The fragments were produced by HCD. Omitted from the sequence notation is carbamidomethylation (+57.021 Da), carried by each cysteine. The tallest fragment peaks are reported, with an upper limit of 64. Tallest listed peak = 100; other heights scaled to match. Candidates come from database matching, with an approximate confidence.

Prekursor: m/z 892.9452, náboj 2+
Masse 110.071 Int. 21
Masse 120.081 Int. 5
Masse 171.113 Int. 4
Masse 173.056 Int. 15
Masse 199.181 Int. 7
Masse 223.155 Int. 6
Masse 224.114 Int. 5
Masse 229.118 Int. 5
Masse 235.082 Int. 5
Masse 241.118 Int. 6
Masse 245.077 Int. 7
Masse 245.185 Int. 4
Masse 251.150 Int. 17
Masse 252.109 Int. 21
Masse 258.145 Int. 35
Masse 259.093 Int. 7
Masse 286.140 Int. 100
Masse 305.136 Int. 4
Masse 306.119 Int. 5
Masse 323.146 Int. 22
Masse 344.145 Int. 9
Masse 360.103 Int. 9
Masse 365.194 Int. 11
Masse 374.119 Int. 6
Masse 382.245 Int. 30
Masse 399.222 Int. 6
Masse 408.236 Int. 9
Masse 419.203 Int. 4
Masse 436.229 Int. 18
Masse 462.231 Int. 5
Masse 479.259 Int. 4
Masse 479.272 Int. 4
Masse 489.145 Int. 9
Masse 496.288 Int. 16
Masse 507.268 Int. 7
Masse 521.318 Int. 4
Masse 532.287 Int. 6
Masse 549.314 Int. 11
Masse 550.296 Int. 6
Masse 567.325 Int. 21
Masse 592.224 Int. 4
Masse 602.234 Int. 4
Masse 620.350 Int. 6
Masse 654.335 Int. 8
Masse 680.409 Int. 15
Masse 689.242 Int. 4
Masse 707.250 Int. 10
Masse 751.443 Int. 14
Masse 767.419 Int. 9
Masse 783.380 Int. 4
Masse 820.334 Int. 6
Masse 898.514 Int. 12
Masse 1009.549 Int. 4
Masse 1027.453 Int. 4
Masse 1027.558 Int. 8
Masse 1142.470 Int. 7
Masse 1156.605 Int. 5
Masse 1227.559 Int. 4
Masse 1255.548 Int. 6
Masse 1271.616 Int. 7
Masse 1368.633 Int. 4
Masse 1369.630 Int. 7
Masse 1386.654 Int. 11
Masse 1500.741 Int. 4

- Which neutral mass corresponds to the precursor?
  A neutral mass of 1783.876 Da follows from (m/z − 1.00728) × 2.

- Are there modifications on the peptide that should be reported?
  No.

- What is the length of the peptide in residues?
  The peptide is 16 residues long.

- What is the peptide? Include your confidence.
  DGLLDDEEFALANHLI (99%)

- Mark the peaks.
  {"b3": 286.140, "a3": 258.145, "y3": 382.245, "int. ANH": 323.146, "y5": 567.325, "imm. H": 110.071, "int. NH": 252.109, "int. LANH": 436.229, "int. HL": 251.150, "y4": 496.288, "y6": 680.409, "b2": 173.056, "y7": 751.443, "y8": 898.514, "y12": 1386.654, "int. NHL": 365.194, "int. LDD": 344.145, "int. DDE": 360.103, "int. DDEE": 489.145, "y9": 1027.558, "int. DE": 245.077, "y12-NH3": 1369.630, "int. EE": 259.093, "y11": 1271.616, "int. HL-CO": 223.155, "b4": 399.222, "y5-NH3": 550.296, "int. DEE": 374.119, "int. LD": 229.118, "y10": 1156.605, "int. NH-CO": 224.114, "imm. F": 120.081, "int. GL": 171.113, "y2": 245.185, "y4-NH3": 479.259, "y12-H2O": 1368.633, "y9-H2O": 1009.549}

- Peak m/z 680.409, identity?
  The ion y6 accounts for m/z 680.409: the last 6 residues (LANHLI), charge 1+.